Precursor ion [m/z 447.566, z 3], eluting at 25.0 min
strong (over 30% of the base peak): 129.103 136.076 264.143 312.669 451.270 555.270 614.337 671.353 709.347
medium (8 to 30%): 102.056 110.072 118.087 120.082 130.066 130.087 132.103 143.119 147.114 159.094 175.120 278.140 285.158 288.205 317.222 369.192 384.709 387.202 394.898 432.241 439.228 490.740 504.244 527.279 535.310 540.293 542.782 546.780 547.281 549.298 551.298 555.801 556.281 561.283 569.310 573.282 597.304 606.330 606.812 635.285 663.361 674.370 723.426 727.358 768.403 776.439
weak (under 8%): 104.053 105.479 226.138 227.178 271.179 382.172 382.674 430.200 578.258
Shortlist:
- ETRWPGYYIR	near certain
Modified residues: none
Monoisotopic mass: 1339.6673 Da
Explained intensity: 52%
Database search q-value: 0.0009
Specificity: one end was not made by the enzyme
Stretches of unproven order: none
Annotation:
| m/z | ion |
|---|---|
| 175.120 | y1 |
| 288.205 | y2 |
| 451.270 | y3 |
| 226.138 | y3²⁺ |
| 614.337 | y4 |
| 671.353 | y5 |
| 768.403 | y6 |
| 384.709 | y6²⁺ |
| 555.801 | y8²⁺ |
| 606.330 | y9²⁺ |
| 387.202 | b3 |
| 573.282 | b4 |
| 727.358 | b6 |
| 271.179 | y2-NH3 |
| 597.304 | y4-NH3 |
| 547.281 | y8-NH3²⁺ |
| 369.192 | b3-H2O |
| 555.270 | b4-H2O |
| 278.140 | b4-H2O²⁺ |
| 709.347 | b6-H2O |
| 102.056 | a1 |
| 136.076 | immonium Y |
| 159.094 | immonium W |

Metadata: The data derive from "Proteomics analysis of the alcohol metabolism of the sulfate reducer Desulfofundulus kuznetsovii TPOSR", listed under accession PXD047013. Sample origin: Desulfofundulus sp. TPOSR. Sample details: strain: TPOSR (DSM 110707); genome: GCF_011393055.1; material: cells; treatment: methanol (20 mM) as electron donor; time: mid-exponential phase. Cleavage enzyme: trypsin. Fragmentation: HCD; instrument: Orbitrap Exploris 480.